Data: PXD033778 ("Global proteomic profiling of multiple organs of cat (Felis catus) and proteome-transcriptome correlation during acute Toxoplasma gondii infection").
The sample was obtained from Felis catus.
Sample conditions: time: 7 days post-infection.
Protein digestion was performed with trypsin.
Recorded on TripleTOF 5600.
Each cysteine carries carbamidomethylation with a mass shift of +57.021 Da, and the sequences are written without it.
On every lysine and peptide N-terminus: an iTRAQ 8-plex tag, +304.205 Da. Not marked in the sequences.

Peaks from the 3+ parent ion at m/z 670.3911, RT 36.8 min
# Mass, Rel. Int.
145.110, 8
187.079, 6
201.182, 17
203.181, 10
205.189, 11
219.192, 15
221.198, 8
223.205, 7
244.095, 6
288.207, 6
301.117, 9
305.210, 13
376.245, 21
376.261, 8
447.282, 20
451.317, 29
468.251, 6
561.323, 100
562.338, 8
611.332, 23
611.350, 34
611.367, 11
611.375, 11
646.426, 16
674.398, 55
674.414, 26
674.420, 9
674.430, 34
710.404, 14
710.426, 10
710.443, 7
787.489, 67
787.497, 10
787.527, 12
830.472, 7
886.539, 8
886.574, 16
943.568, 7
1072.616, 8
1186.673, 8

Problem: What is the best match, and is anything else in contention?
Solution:
1. AANILVGENLVCK (very high)

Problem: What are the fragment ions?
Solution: 451.32 [y1], 611.35 [y2], 710.43 [y3], 376.25 [b1], 447.28 [b2], 561.32 [b3], 674.41 [b4], 787.50 [b5], 886.57 [b6], 1072.62 [b8], 1186.67 [b9], 244.10 [int(EN)], 305.21 [whole tag]

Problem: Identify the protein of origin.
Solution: Tyrosine-protein kinase (SRC, A0ABI8A6B0), residues 409 to 421 (shared; other genes: 2).

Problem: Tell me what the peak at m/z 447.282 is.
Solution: mz=447.282; ion=b2; description=the first 2 residues (AA), charge 1+